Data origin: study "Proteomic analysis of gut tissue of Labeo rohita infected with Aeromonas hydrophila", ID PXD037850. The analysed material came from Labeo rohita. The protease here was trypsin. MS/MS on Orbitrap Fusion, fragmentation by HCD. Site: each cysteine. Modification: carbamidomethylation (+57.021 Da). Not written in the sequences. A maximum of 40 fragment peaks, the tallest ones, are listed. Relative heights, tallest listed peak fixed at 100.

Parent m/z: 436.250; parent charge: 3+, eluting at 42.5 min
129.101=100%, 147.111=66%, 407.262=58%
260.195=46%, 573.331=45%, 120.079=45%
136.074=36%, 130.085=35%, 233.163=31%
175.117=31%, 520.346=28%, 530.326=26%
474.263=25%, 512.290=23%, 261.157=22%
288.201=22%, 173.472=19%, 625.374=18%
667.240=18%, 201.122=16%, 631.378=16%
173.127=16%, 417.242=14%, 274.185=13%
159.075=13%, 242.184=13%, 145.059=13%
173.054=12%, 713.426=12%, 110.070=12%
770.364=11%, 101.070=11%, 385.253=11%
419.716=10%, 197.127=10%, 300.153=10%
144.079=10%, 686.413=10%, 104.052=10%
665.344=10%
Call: IKDSTNQLFLK (0.99)
PTMs: none; Elemental formula: C59H99N15O18; Bond coverage: 5 of 10; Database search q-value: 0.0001
Peak assignments:
101.070: Q immonium
120.079: F immonium
129.101: y1-H2O
130.085: y1-NH3
147.111: y1
242.184: b2
260.195: y2
407.262: y3
520.346: y4
631.378: y5-NH3
770.364: b7-NH3